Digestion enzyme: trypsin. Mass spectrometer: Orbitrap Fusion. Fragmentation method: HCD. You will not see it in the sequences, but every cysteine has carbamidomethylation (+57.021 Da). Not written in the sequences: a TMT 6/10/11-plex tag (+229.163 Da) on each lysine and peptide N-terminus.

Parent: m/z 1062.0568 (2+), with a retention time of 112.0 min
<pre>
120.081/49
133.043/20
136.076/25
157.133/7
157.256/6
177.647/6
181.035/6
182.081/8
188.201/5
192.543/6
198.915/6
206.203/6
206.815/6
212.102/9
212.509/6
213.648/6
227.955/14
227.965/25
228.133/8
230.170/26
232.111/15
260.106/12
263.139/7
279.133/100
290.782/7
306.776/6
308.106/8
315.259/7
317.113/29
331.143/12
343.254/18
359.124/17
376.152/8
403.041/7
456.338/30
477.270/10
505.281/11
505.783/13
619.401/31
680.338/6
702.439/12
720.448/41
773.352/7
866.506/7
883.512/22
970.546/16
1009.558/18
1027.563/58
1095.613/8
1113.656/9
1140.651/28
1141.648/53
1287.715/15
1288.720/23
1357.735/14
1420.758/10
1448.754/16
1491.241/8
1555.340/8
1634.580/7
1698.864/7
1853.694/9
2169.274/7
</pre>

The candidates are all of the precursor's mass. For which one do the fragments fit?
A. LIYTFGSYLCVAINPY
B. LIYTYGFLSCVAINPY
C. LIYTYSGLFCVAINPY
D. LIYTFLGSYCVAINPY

C, sequence LIYTYSGLFCVAINPY. Match counts for b and y ions: 7 for A, 8 for B, 11 for C and 7 for D.

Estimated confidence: 99%
Identified fragments:
- y2, 279.133
- b7, 1027.563
- Imm-F, 120.081
- b4, 720.448
- b3, 619.401
- b2, 456.338
- b8, 1140.651
- cleaved tag, 230.170
- Imm-Y, 136.076
- b9 isotope, 1288.720
- b5, 883.512
- Imm-C(cam), 133.043
- b1, 343.254
- b7-H2O, 1009.558
- b6, 970.546
- b9, 1287.715
- int(CV-CO), 232.111
- b4-H2O, 702.439
- int(CV), 260.106
- int(CVA), 331.143
- int(NP), 212.102
- int(FC), 308.106
- y1, 182.081
- int(IN), 228.133
- y3-NH3, 376.152
- a1, 315.259